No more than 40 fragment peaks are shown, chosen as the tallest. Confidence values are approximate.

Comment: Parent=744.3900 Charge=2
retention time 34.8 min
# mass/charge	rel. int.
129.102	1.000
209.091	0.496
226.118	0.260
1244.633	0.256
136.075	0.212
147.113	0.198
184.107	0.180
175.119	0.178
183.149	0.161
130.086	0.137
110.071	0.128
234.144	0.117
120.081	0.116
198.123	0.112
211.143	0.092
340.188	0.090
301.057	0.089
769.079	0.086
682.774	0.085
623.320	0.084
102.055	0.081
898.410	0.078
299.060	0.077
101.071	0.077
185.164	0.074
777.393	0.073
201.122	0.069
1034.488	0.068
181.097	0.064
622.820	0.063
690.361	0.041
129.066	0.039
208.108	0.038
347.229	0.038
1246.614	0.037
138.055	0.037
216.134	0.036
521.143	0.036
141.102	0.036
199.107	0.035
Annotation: 147.11 y1 +K, 234.14 y2 +S, 347.23 y3 +L, 690.36 y6 +VED, 777.39 y7 +S, 1034.49 y9 +EQ, 1244.63 y11 +PL, 622.82 y11(2+), 129.10 y1-18, 130.09 y1-17, 216.13 y2-18, 226.12 b2-17, 340.19 int PLE, 101.07 imm Q, 102.06 imm E, 623.32 y11(2+)+i
Proposed sequence: NKPLEQSVEDLSK with an M+1 precursor (high)
PTMs: none | Calculated mass: 1485.7675 Da | Intensity explained: 51% | Bonds covered: 7 of 12 | Protein: Formin-like protein 1 (FMNL1, O95466) | Residues: 178-190 | Observed mass: 1486.765 Da (M+1 peak) | Order not fixed by the main ion series: N1-K2, P3-L4, E5-Q6, V8-D10

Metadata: The analysed material came from Homo sapiens. Sample conditions: material: peripheral blood mononuclear cells; treatment: inflammatory stimulation; extract: cytoplasmic protein fraction; method: Q Exactive, shotgun LC-MS/MS. Digestion protease: trypsin. Dissociation method: HCD.